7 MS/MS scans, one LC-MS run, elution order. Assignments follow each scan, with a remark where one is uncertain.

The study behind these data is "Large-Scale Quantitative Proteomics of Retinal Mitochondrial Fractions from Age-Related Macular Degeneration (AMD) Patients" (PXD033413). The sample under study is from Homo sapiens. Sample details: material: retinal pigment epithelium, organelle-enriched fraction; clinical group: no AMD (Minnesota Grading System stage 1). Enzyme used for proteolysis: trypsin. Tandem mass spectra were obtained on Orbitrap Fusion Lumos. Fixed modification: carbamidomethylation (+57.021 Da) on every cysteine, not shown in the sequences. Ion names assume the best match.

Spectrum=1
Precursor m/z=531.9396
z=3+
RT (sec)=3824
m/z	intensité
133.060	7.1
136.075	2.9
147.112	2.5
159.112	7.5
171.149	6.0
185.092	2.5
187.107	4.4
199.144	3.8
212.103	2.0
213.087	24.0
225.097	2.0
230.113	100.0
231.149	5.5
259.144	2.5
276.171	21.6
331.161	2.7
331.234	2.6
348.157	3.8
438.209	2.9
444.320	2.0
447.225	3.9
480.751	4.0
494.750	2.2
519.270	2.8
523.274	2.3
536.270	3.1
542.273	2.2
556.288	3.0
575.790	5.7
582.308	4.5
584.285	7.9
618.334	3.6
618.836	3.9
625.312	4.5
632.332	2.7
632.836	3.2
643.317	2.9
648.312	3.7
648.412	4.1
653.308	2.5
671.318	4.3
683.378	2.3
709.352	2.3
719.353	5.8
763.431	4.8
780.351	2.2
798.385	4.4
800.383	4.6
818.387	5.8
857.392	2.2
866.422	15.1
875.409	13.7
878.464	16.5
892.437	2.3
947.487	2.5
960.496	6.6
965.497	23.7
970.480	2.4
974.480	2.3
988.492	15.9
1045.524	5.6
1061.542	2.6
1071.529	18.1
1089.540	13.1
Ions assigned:
* 133.06 = y_1
* 230.11 = y_2
* 331.16 = y_3
* 276.17 = b_2
* 575.79 = b_10^2
* 632.33 = b_11^2
* 212.10 = y_2-H2O
* 213.09 = y_2-NH3
* 259.14 = b_2-NH3
* 348.16 = internal-PSY
* 447.23 = internal-PSYV
* 584.29 = internal-PSYVH
* 671.32 = internal-PSYVHS
* 136.08 = imm(Y)
* 632.84 = b_11^2 iso1
Proposed sequence: FKPSYVHSFGLTPN
Probability: 0.85
Alternatives: none close
Calculated monoisotopic mass: 1592.7987 Da | Protein's organism: Homo sapiens | Neutral mass: 1592.797 Da

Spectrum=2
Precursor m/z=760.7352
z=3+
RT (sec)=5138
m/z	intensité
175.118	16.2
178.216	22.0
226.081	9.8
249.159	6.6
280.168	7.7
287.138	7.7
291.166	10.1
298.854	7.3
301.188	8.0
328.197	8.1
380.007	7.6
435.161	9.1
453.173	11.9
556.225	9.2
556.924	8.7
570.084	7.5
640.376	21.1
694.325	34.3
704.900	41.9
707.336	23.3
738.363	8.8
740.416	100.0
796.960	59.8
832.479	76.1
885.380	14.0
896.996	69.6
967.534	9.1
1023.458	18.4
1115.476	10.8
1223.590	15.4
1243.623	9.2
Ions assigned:
* 175.12 = y_1
* 640.38 = y_12^2
* 704.90 = y_13^2
* 740.42 = y_14^2
* 796.96 = y_15^2
* 832.48 = y_16^2
* 897.00 = y_17^2
Proposed sequence: EN[Deamidated]SREALAEAALESPRPALVR
Probability: 0.90
Alternatives: none close
Calculated monoisotopic mass: 2279.1870 Da | Protein's organism: Homo sapiens | Neutral mass: 2279.184 Da

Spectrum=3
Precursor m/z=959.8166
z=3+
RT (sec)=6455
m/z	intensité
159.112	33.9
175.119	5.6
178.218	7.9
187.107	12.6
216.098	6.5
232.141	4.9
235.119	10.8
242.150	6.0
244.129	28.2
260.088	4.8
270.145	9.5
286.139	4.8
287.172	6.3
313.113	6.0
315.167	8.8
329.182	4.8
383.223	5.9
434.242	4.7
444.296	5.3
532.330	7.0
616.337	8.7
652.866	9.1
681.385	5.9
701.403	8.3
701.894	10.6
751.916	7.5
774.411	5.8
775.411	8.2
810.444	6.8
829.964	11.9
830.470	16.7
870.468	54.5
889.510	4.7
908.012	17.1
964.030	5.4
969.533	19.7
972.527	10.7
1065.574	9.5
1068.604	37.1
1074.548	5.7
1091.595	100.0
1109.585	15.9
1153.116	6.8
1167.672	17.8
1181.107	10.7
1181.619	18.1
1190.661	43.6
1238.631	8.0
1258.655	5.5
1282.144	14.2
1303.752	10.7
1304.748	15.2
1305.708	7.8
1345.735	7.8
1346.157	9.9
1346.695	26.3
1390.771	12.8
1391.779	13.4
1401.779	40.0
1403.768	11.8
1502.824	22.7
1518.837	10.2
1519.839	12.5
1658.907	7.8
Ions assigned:
* 175.12 = y_1
* 287.17 = y_5^2
* 870.47 = y_8
* 969.53 = y_9
* 1068.60 = y_10
* 1167.67 = y_11
* 1304.75 = y_12
* 652.87 = y_12^2
* 1401.78 = y_13
* 701.40 = y_13^2
* 1502.82 = y_14
* 751.92 = y_14^2
* 1658.91 = y_16
* 829.96 = y_16^2
* 908.01 = y_18^2
* 972.53 = y_19^2
* 1065.57 = y_20^2
* 1181.11 = y_23^2
* 1238.63 = y_24^2
* 1282.14 = y_25^2
* 1346.16 = y_27^2
* 187.11 = b_2
* 244.13 = b_3
* 315.17 = b_4
* 964.03 = y_19-NH3^2
* 159.11 = a_2
* 216.10 = internal-GAS
* 235.12 = internal-PH
* 260.09 = internal-SDG
* 286.14 = internal-EGV
* 830.47 = y_16^2 iso1
* 1181.62 = y_23^2 iso1
Proposed sequence: SVGASDGSSWEGVGVTPHVVVPAEE[Methyl]ALAR
Probability: 0.30
Alternatives: SVGASDGSSWEGVGVTPHVVVPAE[Methyl]EALAR (0.30); SVGASDGSSWEGVGVTPHVVVPAEEALAR[Methyl] (0.10)
These differ only in where the modification sits.
Neutral mass: 2876.428 Da

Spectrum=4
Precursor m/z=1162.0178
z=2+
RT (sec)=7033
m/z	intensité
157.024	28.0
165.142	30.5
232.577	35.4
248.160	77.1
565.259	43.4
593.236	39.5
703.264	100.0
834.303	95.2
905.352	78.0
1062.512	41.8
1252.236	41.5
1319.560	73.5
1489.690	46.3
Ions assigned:
* 248.16 = y_2
* 565.26 = y_5
* 1062.51 = y_11
* 703.26 = b_5
* 834.30 = b_6
* 905.35 = b_7
Proposed sequence: CFFHQ[Ammonia-loss]MAVEQGQAGLAAMDTK
Probability: 0.35
Alternatives: none close
Neutral mass: 2322.021 Da

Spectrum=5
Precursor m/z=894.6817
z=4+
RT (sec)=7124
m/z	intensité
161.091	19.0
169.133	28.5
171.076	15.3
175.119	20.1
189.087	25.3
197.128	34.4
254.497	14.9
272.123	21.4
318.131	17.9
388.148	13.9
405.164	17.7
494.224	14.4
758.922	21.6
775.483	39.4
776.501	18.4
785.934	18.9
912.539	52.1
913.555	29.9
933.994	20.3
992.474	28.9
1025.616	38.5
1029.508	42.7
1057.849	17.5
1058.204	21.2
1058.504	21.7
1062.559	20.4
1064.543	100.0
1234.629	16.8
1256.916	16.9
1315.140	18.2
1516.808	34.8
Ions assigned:
* 1064.54 = y_10
* 1516.81 = y_14
* 758.92 = y_14^2
* 1062.56 = y_19^2
* 1234.63 = y_22^2
* 189.09 = b_2
* 405.16 = b_4
* 171.08 = b_2-H2O
* 272.12 = b_3-H2O
* 161.09 = a_2
* 318.13 = internal-TTD
Proposed sequence: STTDPVMSQCACLEEVHLPNIKPGEGLGMYIK at M+1
Probability: 0.60
Alternatives: none close
Neutral mass: 3574.698 Da (M+1 peak)

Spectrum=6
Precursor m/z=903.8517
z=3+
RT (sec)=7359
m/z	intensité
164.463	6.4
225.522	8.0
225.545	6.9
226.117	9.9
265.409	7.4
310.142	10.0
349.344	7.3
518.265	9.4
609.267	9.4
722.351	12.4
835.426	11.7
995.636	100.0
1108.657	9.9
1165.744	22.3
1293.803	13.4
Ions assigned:
* 995.64 = y_9
* 1165.74 = y_11
* 1293.80 = y_12
* 1108.66 = y_20^2
* 609.27 = b_5
* 722.35 = b_6
* 835.43 = b_7
* 226.12 = internal-PQ
Proposed sequence: NELHN[Deamidated]LLDKPQLQGIPVLVLGNKR
Probability: 0.65
Alternatives: N[Deamidated]ELHNLLDKPQLQGIPVLVLGNKR (0.20)
These differ only in where the modification sits.
Neutral mass: 2708.533 Da

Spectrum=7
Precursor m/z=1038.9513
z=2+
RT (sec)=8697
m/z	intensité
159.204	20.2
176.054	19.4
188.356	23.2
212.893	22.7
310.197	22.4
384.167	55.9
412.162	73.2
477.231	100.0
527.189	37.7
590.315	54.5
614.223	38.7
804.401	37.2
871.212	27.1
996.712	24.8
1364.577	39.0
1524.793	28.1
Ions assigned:
* 477.23 = y_5
* 590.32 = y_6
* 804.40 = y_8
* 412.16 = b_4-H2O
* 527.19 = b_5-H2O
* 614.22 = b_6-H2O
Proposed sequence: EGGWDSVQD[Dehydrated]WMDVLSGGEK
Probability: 0.25
Alternatives: EGGWDS[Dehydrated]VQDWMDVLSGGEK (0.10); EGGWD[Dehydrated]SVQDWMDVLSGGEK (0.05)
These differ only in where the modification sits.
Neutral mass: 2075.888 Da